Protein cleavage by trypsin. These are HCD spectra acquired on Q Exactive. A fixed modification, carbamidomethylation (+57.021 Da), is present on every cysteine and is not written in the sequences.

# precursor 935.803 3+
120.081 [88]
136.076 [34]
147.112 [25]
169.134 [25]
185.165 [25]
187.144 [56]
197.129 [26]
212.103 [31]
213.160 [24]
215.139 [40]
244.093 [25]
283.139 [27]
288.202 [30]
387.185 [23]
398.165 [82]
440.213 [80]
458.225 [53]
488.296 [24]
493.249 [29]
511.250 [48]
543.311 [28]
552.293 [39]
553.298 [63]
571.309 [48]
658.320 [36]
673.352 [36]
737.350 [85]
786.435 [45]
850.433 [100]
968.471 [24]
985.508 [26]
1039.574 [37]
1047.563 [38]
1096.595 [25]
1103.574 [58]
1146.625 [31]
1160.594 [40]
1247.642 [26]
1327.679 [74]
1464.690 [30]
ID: TLGDAIPNADIFLGCSGPGVLTQDM(ox)VK (90%)
Modifications: oxidation on M25; Share of listed intensity explained: 82%; Cleavages seen: 12 of 26; Measured neutral mass: 2804.387 Da; Stretches of unproven order: T1-L2, G3-D4, P7-D10, I11-L13, G14-C15, P18-V20, T22-V26
Fragment annotation: 120.081 is immonium F | 147.112 is y1 | 185.165 is int VL-CO | 187.144 is a2 | 197.129 is b2-H2O | 212.103 is int PN | 213.160 is int VL | 215.139 is b2 | 244.093 is int QD | 283.139 is int PNA | 387.185 is b4 | 398.165 is int PNAD | 440.213 is b5-H2O | 458.225 is b5 | 511.250 is int PNADI | 543.311 is a6 | 552.293 is y10^2 | 553.298 is b6-H2O | 571.309 is b6 | 658.320 is int PNADIF | 673.352 is y6-CH4SO | 737.350 is y6 | 786.435 is y7-CH4SO | 850.433 is y7 | 968.471 is b10 | 1039.574 is y10-CH4SO | 1096.595 is y11-CH4SO | 1103.574 is y10 | 1160.594 is y11 | 1247.642 is y12 | 1464.690 is y14